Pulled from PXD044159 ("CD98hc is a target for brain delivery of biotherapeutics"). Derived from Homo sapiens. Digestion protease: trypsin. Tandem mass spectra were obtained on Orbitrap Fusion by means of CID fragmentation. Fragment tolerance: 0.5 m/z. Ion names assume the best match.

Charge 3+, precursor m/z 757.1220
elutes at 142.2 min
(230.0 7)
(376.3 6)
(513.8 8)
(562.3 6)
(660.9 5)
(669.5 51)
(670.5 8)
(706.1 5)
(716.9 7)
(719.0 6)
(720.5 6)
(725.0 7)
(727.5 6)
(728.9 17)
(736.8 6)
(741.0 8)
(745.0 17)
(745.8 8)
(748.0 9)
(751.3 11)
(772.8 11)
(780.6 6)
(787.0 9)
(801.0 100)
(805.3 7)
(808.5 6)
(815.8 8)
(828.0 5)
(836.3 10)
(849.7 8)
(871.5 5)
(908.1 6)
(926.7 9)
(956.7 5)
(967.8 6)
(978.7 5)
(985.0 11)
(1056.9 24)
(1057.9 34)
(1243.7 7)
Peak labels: 376.3 y1; 513.8 y5++; 660.9 y7++; 669.5 y4; 670.5 y4 iso1; 751.3 precursor-H2O+++; 801.0 b10++; 836.3 b6; 849.7 b11++; 985.0 y13++; 1243.7 b9
Sequence: [+229.1629]-AFTSLSLYMK[+229.1629]PPVK[+229.1629] - 0.99
Formula: C99[13C]12H180N19[15N]3O25S
Mass error: -3.6 ppm
Explained intensity: 46%
Cleavages seen: 7 of 13
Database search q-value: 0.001
Precursor neutral mass: 2268.344 Da
Order taken from the database: F2-S6, Y8-M9, P12-V13